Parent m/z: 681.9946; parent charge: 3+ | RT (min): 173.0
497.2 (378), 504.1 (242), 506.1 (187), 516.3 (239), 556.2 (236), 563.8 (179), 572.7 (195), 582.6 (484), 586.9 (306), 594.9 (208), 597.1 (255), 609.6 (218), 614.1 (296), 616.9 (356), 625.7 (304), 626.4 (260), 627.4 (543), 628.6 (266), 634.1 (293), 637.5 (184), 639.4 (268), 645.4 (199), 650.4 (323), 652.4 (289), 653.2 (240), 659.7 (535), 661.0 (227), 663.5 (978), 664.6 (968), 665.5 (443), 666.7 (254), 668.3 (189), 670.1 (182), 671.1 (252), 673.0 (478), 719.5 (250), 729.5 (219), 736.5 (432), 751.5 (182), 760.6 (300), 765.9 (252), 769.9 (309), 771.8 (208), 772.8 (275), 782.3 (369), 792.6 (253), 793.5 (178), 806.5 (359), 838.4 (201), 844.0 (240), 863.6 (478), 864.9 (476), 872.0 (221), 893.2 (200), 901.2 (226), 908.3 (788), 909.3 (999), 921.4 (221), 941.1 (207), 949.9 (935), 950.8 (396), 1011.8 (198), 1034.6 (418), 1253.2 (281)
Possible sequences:
#1 DLSGQAFDEAFAEFQQLK, 99%
Modifications: none
Elemental formula: C92H134N22O31
Monoisotopic mass: 2042.9585 Da
Mass error: +1.7 ppm
Matched intensity: 29%
Backbone bonds with an ion: 11 of 17
Peptide ends: one end was not made by the enzyme
Marked peaks:
663.5  y5
949.9  b17++
908.3  y16++
582.6  b11-H2O++
863.6  y7
864.9  y15++
1034.6  b10
772.8  y13++
792.6  y6
719.5  b7
516.3  y4
893.2  b16++
645.4  y5-H2O
506.1  y8++

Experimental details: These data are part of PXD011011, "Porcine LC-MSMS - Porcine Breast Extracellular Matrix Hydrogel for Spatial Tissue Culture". Source organism: Sus scrofa domesticus. Proteomic characterisation of the extracellular matrix extracted from decellularised porcine breast fatty tissue, used to make hydrogels and porous scaffolds for spatial culture of human breast cells. Decellularisation with detergents (conventional method versus a modified method) was followed by protein extraction with a urea/thiourea gradient and LC-MS/MS identification. Conditions of this sample: material: decellularized breast fatty tissue extracellular matrix. The enzyme used for digestion was trypsin. Data were collected on LTQ Orbitrap Elite. MS2 resolution: low (0.5 m/z tolerance).